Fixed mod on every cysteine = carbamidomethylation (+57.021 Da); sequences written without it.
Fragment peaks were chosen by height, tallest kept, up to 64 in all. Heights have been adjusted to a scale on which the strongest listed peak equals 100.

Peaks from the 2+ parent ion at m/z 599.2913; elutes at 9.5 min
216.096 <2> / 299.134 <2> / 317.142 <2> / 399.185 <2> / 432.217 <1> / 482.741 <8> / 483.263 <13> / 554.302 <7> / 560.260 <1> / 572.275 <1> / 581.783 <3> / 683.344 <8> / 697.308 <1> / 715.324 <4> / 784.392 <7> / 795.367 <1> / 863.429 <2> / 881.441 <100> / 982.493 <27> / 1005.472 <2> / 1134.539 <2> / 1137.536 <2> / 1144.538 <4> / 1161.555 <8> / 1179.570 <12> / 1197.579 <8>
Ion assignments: y5 at 483.263, y6 +A at 554.302, y7 +E at 683.344, y8 +T at 784.392, y9 +P at 881.441, y10 +T at 982.493, b2 +NT at 216.096, b3 +T at 317.142, b7 at 715.324, y9-H2O at 863.429, y9-H2O²⁺ at 432.217, y10-H2O²⁺ at 482.741, b3-H2O at 299.134, b7-H2O at 697.308, b11-H2O at 1005.472, precursor at 1197.579, int. PTEA at 399.185
Peptide call: NTTPTEAPGPGR (confident)
Modified residues: none
Monoisotopic mass: 1196.5786 Da
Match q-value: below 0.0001
Protein match: Mitochondrial import inner membrane translocase subunit TIM50 (PDIGIT_LOCUS7857, A0A9W4XK09)
Protein positions: 84-95
Neutral mass: 1196.568 Da
Order not fixed by the main ion series: N1-T2, P8-R12

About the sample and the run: The specimen is from Periconia digitata. The sample: strain: Y3 (CNCM I-4278); material: mycelium. The protein sample was treated with trypsin for digestion. MS instrument: timsTOF Pro.